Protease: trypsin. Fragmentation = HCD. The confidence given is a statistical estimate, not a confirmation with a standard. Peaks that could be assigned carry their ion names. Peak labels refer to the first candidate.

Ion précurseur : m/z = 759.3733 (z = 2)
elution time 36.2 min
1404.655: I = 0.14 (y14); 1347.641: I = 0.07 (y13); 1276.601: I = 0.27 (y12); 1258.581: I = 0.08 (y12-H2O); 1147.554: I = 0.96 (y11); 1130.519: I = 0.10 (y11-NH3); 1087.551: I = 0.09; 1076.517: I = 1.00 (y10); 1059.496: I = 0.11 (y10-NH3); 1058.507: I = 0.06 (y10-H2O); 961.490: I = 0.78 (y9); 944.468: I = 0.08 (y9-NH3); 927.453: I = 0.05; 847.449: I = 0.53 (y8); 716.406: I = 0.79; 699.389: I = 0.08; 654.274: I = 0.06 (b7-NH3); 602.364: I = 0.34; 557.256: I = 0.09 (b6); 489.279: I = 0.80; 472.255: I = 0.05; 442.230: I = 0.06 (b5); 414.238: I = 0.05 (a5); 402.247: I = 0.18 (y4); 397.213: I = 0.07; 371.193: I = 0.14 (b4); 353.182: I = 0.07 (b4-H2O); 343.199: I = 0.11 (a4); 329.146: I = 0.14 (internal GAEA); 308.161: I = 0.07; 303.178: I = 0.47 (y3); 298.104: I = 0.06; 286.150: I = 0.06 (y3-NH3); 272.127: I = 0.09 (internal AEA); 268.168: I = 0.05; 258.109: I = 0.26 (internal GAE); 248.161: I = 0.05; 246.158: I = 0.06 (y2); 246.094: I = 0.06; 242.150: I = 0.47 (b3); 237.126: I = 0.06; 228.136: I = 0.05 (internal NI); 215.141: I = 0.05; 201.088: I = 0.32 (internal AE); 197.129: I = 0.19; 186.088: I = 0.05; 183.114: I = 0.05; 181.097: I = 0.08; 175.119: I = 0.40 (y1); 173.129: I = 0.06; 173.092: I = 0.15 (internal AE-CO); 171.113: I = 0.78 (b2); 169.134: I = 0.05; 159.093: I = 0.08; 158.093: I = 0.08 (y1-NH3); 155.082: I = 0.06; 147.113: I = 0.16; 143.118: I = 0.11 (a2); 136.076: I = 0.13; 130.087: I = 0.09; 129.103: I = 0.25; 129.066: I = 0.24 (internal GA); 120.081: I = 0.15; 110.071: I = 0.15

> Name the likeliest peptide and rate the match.
LGAEADNM[+15.9949]NIAVGAR
P(correct): 0.99
Could also be: none found

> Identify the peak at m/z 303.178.
Ion: y3. m/z: 303.178. Corresponds to the last 3 residues (GAR), charge 1+.

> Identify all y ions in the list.
y1, y2, y3, y4, y8, y9, y10, y11, y12, y13 and y14.